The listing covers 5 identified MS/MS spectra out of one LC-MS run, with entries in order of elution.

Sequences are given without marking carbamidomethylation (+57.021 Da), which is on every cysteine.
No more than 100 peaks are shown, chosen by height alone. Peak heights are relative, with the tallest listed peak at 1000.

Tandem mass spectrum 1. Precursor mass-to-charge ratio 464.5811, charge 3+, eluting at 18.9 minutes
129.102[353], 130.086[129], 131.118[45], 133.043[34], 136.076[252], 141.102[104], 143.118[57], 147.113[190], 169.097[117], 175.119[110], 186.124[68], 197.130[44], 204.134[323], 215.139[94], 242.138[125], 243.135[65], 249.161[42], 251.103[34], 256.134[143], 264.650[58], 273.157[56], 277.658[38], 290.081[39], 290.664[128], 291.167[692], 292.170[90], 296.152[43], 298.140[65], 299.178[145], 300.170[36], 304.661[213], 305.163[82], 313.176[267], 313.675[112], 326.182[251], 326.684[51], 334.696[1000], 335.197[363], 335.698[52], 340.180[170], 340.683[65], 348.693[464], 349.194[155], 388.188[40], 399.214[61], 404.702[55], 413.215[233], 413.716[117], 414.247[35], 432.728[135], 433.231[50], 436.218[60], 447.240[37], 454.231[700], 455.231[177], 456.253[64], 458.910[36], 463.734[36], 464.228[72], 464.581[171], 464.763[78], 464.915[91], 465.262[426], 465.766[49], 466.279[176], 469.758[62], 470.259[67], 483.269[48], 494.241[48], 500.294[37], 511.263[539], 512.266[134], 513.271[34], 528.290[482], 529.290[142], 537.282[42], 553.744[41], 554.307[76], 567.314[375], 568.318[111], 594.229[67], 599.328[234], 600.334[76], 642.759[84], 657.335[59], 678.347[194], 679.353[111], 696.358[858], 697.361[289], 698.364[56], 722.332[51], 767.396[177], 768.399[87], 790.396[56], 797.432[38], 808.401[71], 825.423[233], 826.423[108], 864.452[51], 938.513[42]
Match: KRENPAEIYSGK, 99%
Precursor error: +0.7 ppm
Order not fixed by the main ion series: K1-E3
Assignments:
129.102 → y1-H2O
130.086 → y1-NH3
136.076 → imm Y
141.102 → int(PA-CO)
147.113 → y1
169.097 → int(PA)
186.124 → y2-H2O
204.134 → y2
215.139 → int(EI-CO)
243.135 → int(EI)
251.103 → int(YS)
256.134 → b4-NH3 2+
264.650 → b4 2+
273.157 → y3-H2O
291.167 → y3
292.170 → y3 isotope
298.140 → int(PAE)
304.661 → b5-NH3 2+
305.163 → b5-NH3 2+ isotope
313.176 → b5 2+
313.675 → b5 2+ isotope
340.180 → b6-NH3 2+
340.683 → b6-NH3 2+ isotope
348.693 → b6 2+
349.194 → b6 2+ isotope
404.702 → b7-NH3 2+
413.215 → b7 2+
413.716 → b7 2+ isotope
414.247 → b3
432.728 → y8 2+
433.231 → y8 2+ isotope
436.218 → y4-H2O
454.231 → y4
455.231 → y4 isotope
458.910 → prec-NH3 3+
464.581 → prec 3+
464.915 → prec 3+ isotope
469.758 → b8 2+
470.259 → b8 2+ isotope
500.294 → a4
511.263 → b4-NH3
512.266 → b4-NH3 isotope
513.271 → b4-NH3 2nd isotope
528.290 → b4
529.290 → b4 isotope
567.314 → y5
568.318 → y5 isotope
678.347 → y6-H2O
679.353 → y6-H2O isotope
696.358 → y6
697.361 → y6 isotope
698.364 → y6 2nd isotope
767.396 → y7
768.399 → y7 isotope
797.432 → a7
808.401 → b7-NH3
825.423 → b7
826.423 → b7 isotope
864.452 → y8
938.513 → b8

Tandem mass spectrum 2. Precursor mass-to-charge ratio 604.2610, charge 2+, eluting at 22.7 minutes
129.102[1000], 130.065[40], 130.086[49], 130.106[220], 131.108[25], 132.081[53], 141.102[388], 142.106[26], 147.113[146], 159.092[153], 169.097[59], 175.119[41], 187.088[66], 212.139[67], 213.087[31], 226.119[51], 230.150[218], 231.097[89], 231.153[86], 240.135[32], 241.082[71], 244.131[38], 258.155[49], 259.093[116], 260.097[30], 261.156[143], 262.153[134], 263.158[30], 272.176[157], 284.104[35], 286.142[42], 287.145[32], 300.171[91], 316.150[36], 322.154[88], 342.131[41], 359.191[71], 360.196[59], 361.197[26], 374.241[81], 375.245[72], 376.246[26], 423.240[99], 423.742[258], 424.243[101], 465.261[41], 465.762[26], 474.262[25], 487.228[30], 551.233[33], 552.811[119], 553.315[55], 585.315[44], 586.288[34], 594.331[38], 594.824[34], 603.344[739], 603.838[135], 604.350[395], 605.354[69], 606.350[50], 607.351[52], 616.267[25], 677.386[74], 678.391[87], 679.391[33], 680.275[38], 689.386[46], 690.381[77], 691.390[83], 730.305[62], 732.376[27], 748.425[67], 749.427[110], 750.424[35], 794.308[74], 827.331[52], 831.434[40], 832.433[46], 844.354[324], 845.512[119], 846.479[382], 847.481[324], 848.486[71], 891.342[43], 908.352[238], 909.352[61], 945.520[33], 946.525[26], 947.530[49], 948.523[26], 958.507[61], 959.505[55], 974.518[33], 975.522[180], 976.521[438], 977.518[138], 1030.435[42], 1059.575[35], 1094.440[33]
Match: IWNNENDM[Oxidation]R, 90%
Precursor error: -1.1 ppm
Order not fixed by the main ion series: N6-D7
Assignments:
159.092 → imm W
175.119 → y1
258.155 → y2-CH4SO
272.176 → a2
300.171 → b2
322.154 → y2
487.228 → y4-CH4SO
551.233 → y4
616.267 → y5-CH4SO
680.275 → y5
794.308 → y6
844.354 → y7-CH4SO
891.342 → y7-NH3
908.352 → y7
909.352 → y7 isotope
1030.435 → y8-CH4SO
1094.440 → y8

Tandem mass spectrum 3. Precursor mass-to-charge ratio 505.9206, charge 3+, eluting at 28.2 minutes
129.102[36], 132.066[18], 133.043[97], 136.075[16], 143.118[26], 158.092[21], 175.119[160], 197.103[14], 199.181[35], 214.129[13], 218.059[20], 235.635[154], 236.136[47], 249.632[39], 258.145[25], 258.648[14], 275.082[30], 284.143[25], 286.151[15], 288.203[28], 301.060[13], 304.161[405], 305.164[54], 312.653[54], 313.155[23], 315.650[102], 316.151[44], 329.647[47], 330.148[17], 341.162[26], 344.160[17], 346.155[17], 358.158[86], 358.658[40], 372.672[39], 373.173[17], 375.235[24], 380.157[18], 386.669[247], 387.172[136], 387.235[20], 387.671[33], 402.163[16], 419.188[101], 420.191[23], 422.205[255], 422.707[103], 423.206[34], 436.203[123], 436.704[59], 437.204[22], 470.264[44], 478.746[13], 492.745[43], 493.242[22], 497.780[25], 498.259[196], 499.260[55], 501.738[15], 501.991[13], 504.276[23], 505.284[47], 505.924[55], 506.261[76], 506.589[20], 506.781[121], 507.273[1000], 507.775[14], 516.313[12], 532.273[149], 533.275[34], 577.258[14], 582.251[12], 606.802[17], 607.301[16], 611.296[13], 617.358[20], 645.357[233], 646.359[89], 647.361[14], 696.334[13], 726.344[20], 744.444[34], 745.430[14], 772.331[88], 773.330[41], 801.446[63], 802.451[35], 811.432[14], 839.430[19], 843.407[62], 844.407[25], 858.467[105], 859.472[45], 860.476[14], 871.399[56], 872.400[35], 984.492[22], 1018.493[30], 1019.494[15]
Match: GRFHCGGVLIDER, 99%
Precursor error: -0.8 ppm
Order not fixed by the main ion series: G1-R2, F3-H4
Assignments:
133.043 → imm C(cam)
158.092 → y1-NH3
175.119 → y1
197.103 → b2-NH3
214.129 → b2
218.059 → int(CG)
249.632 → b4 2+
275.082 → int(CGG)
286.151 → y2-H2O
304.161 → y2
305.164 → y2 isotope
329.647 → b5 2+
330.148 → b5 2+ isotope
358.158 → b6 2+
358.658 → b6 2+ isotope
386.669 → b7 2+
387.172 → b7 2+ isotope
387.671 → b7 2+ 2nd isotope
402.163 → y3-NH3
419.188 → y3
420.191 → y3 isotope
436.203 → b8 2+
436.704 → b8 2+ isotope
437.204 → b8 2+ 2nd isotope
470.264 → a4
492.745 → b9 2+
493.242 → b9 2+ isotope
498.259 → b4
499.260 → b4 isotope
505.924 → prec 3+
506.261 → prec 3+ isotope
532.273 → y4
533.275 → y4 isotope
606.802 → b11 2+
607.301 → b11 2+ isotope
645.357 → y5
646.359 → y5 isotope
647.361 → y5 2nd isotope
772.331 → b7
773.330 → b7 isotope
801.446 → y7
802.451 → y7 isotope
843.407 → a8
844.407 → a8 isotope
858.467 → y8
859.472 → y8 isotope
860.476 → y8 2nd isotope
871.399 → b8
872.400 → b8 isotope
984.492 → b9
1018.493 → y9
1019.494 → y9 isotope

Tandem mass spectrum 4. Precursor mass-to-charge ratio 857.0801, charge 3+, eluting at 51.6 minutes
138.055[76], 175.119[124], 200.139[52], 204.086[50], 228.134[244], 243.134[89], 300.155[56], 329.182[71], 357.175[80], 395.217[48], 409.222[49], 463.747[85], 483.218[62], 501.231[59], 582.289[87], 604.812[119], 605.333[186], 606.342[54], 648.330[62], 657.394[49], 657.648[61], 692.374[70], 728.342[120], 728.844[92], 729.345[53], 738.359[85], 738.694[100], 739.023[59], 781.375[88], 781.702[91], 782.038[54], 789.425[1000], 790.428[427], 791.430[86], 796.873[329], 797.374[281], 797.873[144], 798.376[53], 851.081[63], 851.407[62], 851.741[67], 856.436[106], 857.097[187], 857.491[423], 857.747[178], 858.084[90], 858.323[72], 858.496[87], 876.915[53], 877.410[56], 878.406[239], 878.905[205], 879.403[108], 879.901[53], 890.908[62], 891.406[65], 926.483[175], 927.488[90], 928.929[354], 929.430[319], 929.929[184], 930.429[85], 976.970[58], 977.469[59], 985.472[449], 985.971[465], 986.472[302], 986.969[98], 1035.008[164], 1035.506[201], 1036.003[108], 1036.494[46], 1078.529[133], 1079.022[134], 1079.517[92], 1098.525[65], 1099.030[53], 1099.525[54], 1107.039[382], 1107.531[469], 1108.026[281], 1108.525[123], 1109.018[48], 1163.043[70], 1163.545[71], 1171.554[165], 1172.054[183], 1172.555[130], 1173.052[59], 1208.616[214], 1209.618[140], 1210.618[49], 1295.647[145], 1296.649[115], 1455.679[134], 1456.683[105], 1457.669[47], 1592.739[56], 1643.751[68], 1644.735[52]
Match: GGLEGSVLTYHCSPGQHPSPVSFR, 99%
Precursor error: +0.2 ppm
Order not fixed by the main ion series: G1-L3, P14-Q16, S19-V21, S22-F23
Assignments:
175.119 → y1
200.139 → a3
228.134 → b3
243.134 → int(LE)
300.155 → int(GLE)
329.182 → a4
357.175 → b4
395.217 → y7 2+
409.222 → y3
463.747 → y8 2+
483.218 → b6-H2O
501.231 → b6
582.289 → b7-H2O
604.812 → y11 2+
648.330 → y12 2+
692.374 → y6
728.342 → y13 2+
728.844 → y13 2+ isotope
729.345 → y13 2+ 2nd isotope
781.375 → y21 3+
789.425 → y7
790.428 → y7 isotope
791.430 → y7 2nd isotope
796.873 → y14 2+
797.374 → y14 2+ isotope
797.873 → y14 2+ 2nd isotope
798.376 → y14 2+ 3rd isotope
851.081 → prec-H2O 3+
878.406 → y15 2+
878.905 → y15 2+ isotope
879.403 → y15 2+ 2nd isotope
879.901 → y15 2+ 3rd isotope
890.908 → b17 2+
891.406 → b17 2+ isotope
926.483 → y8
927.488 → y8 isotope
928.929 → y16 2+
929.430 → y16 2+ isotope
929.929 → y16 2+ 2nd isotope
930.429 → y16 2+ 3rd isotope
985.472 → y17 2+
985.971 → y17 2+ isotope
986.472 → y17 2+ 2nd isotope
986.969 → y17 2+ 3rd isotope
1035.008 → y18 2+
1035.506 → y18 2+ isotope
1036.003 → y18 2+ 2nd isotope
1078.529 → y19 2+
1079.022 → y19 2+ isotope
1079.517 → y19 2+ 2nd isotope
1098.525 → y20-NH3 2+
1099.030 → y20-NH3 2+ isotope
1099.525 → y20-NH3 2+ 2nd isotope
1107.039 → y20 2+
1163.043 → y21-NH3 2+
1163.545 → y21-NH3 2+ isotope
1171.554 → y21 2+
1172.054 → y21 2+ isotope
1172.555 → y21 2+ 2nd isotope
1173.052 → y21 2+ 3rd isotope
1208.616 → y11
1209.618 → y11 isotope
1210.618 → y11 2nd isotope
1295.647 → y12
1296.649 → y12 isotope
1455.679 → y13
1456.683 → y13 isotope
1592.739 → y14
1643.751 → b16

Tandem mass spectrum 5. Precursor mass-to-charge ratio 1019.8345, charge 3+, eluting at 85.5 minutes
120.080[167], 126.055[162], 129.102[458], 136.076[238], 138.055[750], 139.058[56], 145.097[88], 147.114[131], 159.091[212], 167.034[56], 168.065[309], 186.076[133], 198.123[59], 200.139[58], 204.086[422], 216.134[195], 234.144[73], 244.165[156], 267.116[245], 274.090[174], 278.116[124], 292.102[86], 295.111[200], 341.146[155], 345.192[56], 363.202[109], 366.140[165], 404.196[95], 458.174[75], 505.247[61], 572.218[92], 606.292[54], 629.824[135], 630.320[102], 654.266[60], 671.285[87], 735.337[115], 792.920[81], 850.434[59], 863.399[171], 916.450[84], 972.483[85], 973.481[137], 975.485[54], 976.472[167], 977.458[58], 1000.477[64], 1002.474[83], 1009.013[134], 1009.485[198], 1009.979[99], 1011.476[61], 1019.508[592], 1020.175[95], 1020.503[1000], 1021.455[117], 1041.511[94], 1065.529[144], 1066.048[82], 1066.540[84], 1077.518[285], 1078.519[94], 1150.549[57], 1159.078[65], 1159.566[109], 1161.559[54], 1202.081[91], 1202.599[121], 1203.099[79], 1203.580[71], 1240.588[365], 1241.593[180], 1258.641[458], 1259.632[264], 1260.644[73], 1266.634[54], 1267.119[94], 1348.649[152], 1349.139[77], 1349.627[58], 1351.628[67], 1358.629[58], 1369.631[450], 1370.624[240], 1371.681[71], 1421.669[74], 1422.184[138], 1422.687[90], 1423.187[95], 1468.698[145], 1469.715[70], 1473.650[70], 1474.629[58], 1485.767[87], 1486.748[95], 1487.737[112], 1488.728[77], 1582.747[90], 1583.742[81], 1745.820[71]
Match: SKFYESWLWMDVNLPSQAERDGLASK, 99%
Precursor error: +3.7 ppm
Order not fixed by the main ion series: S1-K2, S6-W7, W9-M10, N13-L14, P15-A24
Assignments:
120.080 → imm F
129.102 → y1-H2O
136.076 → imm Y
147.114 → y1
159.091 → imm W
198.123 → b2-H2O
216.134 → b2
234.144 → y2
345.192 → b3-H2O
363.202 → b3
629.824 → y12 2+
630.320 → y12 2+ isotope
792.920 → y15 2+
850.434 → y16 2+
1000.477 → y18-NH3 2+
1009.013 → y18 2+
1041.511 → b8
1065.529 → y19 2+
1202.081 → y21 2+
1258.641 → y12
1266.634 → y22 2+
1358.629 → b10
1421.669 → y24 2+
1473.650 → b11
1485.767 → y14

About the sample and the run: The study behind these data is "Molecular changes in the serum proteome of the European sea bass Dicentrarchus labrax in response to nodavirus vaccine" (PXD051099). The sample analysed here came from Dicentrarchus labrax. Serum proteins run briefly into SDS-PAGE, excised as a single band, trypsin digested; peptides separated by reverse-phase nanoLC (Vanquish Neo) and analysed label-free on an Orbitrap Exploris 480. The proteins underwent trypsin digestion. Source instrument: Orbitrap Exploris 480.